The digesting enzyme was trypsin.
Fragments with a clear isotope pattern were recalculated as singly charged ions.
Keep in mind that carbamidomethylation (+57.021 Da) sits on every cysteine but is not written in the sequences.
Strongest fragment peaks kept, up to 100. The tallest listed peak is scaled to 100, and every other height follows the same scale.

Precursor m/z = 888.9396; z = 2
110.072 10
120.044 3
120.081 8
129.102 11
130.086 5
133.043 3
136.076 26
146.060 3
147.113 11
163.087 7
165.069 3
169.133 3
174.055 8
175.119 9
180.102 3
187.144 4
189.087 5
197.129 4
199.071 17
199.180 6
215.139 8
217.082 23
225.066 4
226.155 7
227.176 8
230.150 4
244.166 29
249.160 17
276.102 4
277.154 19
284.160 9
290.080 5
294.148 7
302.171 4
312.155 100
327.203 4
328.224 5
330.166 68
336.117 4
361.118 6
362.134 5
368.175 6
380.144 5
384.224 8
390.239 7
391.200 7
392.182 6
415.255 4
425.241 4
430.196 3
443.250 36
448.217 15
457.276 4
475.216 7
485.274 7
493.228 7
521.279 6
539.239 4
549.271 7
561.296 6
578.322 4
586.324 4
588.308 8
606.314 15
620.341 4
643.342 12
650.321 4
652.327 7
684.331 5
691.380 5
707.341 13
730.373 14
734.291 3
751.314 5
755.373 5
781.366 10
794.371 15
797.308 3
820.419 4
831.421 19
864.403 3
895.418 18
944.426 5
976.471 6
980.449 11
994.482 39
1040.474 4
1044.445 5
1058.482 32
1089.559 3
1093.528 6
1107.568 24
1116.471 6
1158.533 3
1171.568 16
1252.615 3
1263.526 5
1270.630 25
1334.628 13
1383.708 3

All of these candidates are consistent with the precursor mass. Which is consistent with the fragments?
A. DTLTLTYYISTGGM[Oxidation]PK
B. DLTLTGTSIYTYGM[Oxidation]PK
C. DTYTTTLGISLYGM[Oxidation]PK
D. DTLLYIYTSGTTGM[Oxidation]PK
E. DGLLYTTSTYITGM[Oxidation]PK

The answer is DTLLYIYTSGTTGM[Oxidation]PK, option D. The number of matched b and y ions is 8 for A, 8 for B, 7 for C, 16 for D and 6 for E.

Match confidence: 99%
Peak assignments:
b3-H2O	312.155
b3	330.166
y10-CH4SO	994.482
b4	443.250
y10	1058.482
y2	244.166
immonium Y	136.076
y12-CH4SO	1270.630
y11-CH4SO	1107.568
b2	217.082
LY internal	277.154
y15^2	831.421
y9	895.418
LY-CO internal	249.160
b2-H2O	199.071
y11	1171.568
b5	606.314
y8	794.371
y8-CH4SO	730.373
y7	707.341
y12	1334.628
y7-CH4SO	643.342
y1	147.113
y1-H2O	129.102
y4-CH4SO	384.224
TL internal	215.139
b5-H2O	588.308
LL internal	227.176
LLY internal	390.239
y5-CH4SO	485.274
y2-H2O	226.155
y5	549.271
y3	391.200
LL-CO internal	199.180
y1-NH3	130.086
a2	189.087
TLL internal	328.224
TL-CO internal	187.144
b4-H2O	425.241
a4	415.255
y10-H2O	1040.474
y3-CH4SO	327.203
y6	650.321
a5	578.322
a3	302.171
TL-H2O internal	197.129
y13-CH4SO	1383.708